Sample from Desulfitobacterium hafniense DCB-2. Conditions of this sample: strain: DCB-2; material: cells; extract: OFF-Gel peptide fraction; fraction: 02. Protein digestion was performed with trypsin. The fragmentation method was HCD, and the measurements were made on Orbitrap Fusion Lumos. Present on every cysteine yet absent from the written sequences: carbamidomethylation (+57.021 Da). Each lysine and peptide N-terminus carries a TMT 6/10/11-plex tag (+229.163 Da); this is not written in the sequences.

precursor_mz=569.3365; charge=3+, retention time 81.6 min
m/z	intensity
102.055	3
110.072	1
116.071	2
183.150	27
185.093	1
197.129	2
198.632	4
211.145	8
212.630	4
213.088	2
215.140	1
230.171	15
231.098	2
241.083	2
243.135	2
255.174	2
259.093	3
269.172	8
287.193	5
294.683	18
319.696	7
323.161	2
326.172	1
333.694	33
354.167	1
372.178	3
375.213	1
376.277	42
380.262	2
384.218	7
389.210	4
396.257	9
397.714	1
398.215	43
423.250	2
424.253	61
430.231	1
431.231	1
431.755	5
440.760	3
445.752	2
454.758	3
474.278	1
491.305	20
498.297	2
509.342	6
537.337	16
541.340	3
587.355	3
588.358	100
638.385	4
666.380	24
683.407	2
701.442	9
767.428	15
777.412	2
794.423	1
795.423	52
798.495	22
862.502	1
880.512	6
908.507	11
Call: GHIEEIPLPDK
Reliability: confident
Elemental formula: C72[13C]8H130N16[15N]2O22; Precursor mass error: +3.5 ppm; Intensity explained: 92%; Bonds covered: 10 of 10; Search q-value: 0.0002; Source protein: Arsenite methyltransferase (Dhaf_1201, B8G144); Organism: Desulfitobacterium hafniense; Order not fixed by the main ion series: none
Labelled peaks:
102.055	3	immonium E
110.072	1	immonium H
116.071	2	unassigned
183.150	27	int. IP-CO
185.093	1	int. PD-CO
197.129	2	unassigned
198.632	4	unassigned
211.145	8	int. IP
212.630	4	b2^2
213.088	2	int. PD
215.140	1	int. IE-CO
230.171	15	tag ion
231.098	2	int. EE-CO
241.083	2	int. EE-H2O
243.135	2	int. IE
255.174	2	unassigned
259.093	3	int. EE
269.172	8	b3^2
287.193	5	b1
294.683	18	y3^2
319.696	7	unassigned
323.161	2	unassigned
326.172	1	int. LPD
333.694	33	b4^2
354.167	1	int. IEE-H2O
372.178	3	int. IEE
375.213	1	unassigned
376.277	42	y1
380.262	2	unassigned
384.218	7	unassigned
389.210	4	b5-H2O^2
396.257	9	a2
397.714	1	unassigned
398.215	43	b5^2
423.250	2	unassigned
424.253	61	b2
430.231	1	unassigned
431.231	1	unassigned
431.755	5	unassigned
440.760	3	unassigned
445.752	2	b6-H2O^2
454.758	3	b6^2
474.278	1	y2-NH3
491.305	20	y2
498.297	2	unassigned
509.342	6	a3
537.337	16	b3
541.340	3	unassigned
587.355	3	unassigned
588.358	100	y3
638.385	4	a4
666.380	24	b4
683.407	2	unassigned
701.442	9	y4
767.428	15	a5
777.412	2	b5-H2O
794.423	1	unassigned
795.423	52	b5
798.495	22	y5
862.502	1	unassigned
880.512	6	a6
908.507	11	b6